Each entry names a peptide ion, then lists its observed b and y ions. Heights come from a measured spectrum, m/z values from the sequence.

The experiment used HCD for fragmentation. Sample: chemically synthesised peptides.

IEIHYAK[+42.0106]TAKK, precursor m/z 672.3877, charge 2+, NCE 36
1101.641 Th, 7 "y9"
1069.568 Th, 5 "b9"
988.557 Th, 40 "y8"
897.483 Th, 14 "b7"
851.499 Th, 100 "y7"
727.377 Th, 6 "b6"
688.435 Th, 52 "y6"
656.340 Th, 19 "b5"
617.398 Th, 19 "y5"
615.846 Th, 4 "y10^2"
551.324 Th, 13 "y9^2"
494.782 Th, 69 "y8^2"
493.277 Th, 28 "b4"
447.293 Th, 18 "y4"
346.245 Th, 12 "y3"
275.208 Th, 23 "y2"
243.134 Th, 76 "b2"
147.113 Th, 39 "y1"

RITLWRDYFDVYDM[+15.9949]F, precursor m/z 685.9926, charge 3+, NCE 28
945.946 Th, 35 "b14^2"
872.428 Th, 100 "b13^2"
814.915 Th, 44 "b12^2"
733.383 Th, 72 "b11^2"
683.849 Th, 67 "b10^2"
626.335 Th, 5 "b9^2"
591.212 Th, 3 "y4"
552.801 Th, 3 "b8^2"
471.269 Th, 7 "b7^2"
428.149 Th, 7 "y3"
313.122 Th, 17 "y2"
166.086 Th, 24 "y1"

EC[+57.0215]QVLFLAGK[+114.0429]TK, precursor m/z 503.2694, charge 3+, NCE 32
878.509 Th, 9 "y7"
777.360 Th, 25 "b6"
731.441 Th, 32 "y6"
630.292 Th, 27 "b5"
618.357 Th, 100 "y5"
547.320 Th, 64 "y4"
517.208 Th, 25 "b4"
490.298 Th, 11 "y3"
418.139 Th, 12 "b3"
366.224 Th, 4 "y6^2"
309.682 Th, 3 "y5^2"
290.081 Th, 2 "b2"
248.160 Th, 11 "y2"
147.113 Th, 11 "y1"

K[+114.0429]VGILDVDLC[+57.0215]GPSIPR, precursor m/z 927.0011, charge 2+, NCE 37
1610.857 Th, 12 "y15"
1511.789 Th, 100 "y14"
1454.767 Th, 12 "y13"
1341.683 Th, 81 "y12"
1228.599 Th, 64 "y11"
1113.572 Th, 68 "y10"
1014.504 Th, 45 "y9"
899.477 Th, 97 "y8"
786.393 Th, 26 "y7"
740.430 Th, 3 "b6"
626.362 Th, 29 "y6"
625.403 Th, 4 "b5"
569.341 Th, 16 "y5"
512.319 Th, 13 "b4"
472.288 Th, 3 "y4"
399.235 Th, 20 "b3"
385.256 Th, 5 "y3"
342.214 Th, 17 "b2"
272.172 Th, 40 "y2"
175.119 Th, 19 "y1"

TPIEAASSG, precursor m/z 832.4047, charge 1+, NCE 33
583.309 Th, 45 "b6"
512.271 Th, 64 "b5"
441.234 Th, 100 "b4"
312.192 Th, 41 "b3"
199.108 Th, 20 "b2"

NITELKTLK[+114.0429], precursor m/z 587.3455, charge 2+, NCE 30
946.557 Th, 100 "y7"
845.509 Th, 20 "y6"
716.466 Th, 16 "y5"
603.382 Th, 10 "y4"
530.324 Th, 6 "y8^2"
475.287 Th, 7 "y3"
473.782 Th, 4 "y7^2"
458.225 Th, 4 "b4"
374.240 Th, 4 "y2"
329.182 Th, 5 "b3"
261.156 Th, 17 "y1"
228.134 Th, 32 "b2"

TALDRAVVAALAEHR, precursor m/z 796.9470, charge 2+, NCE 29
1418.775 Th, 29 "b14"
1281.716 Th, 71 "b13"
1036.590 Th, 29 "y10"
866.484 Th, 29 "y8"
767.416 Th, 43 "y7"
596.849 Th, 100 "y11^2"
312.178 Th, 100 "y2"
175.119 Th, 71 "y1"